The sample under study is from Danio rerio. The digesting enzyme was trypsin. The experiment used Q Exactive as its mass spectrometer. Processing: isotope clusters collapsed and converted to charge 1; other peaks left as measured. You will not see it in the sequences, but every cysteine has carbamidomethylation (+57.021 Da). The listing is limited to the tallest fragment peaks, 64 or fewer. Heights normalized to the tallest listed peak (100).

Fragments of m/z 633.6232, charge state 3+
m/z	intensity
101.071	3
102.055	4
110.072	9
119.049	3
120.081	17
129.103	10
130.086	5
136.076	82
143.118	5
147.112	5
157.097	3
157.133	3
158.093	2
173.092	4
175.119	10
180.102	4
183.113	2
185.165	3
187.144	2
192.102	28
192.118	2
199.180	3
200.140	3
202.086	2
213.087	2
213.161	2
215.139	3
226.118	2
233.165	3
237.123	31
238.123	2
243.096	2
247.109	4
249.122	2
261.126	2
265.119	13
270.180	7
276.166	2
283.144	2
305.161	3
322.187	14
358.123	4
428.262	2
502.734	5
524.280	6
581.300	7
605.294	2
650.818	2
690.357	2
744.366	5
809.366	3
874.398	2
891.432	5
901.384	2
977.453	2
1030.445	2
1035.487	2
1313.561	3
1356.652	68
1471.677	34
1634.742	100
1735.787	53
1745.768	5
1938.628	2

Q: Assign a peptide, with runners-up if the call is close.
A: YTYDGLREGETYEFR
P(correct): 0.99
Other candidates: nothing close

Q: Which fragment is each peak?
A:
102.055	imm E
120.081	imm F
136.076	imm Y
158.093	y(1)-NH3
175.119	y(1)
226.118	y(3)^2
237.123	a(2)
247.109	b(2)-H2O
265.119	b(2)
305.161	y(2)-NH3
322.187	y(2)
809.366	y(13)-NH3^2
1030.445	y(8)
1356.652	y(11)
1471.677	y(12)
1634.742	y(13)
1735.787	y(14)

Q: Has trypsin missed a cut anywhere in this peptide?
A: 1 skipped, after R7.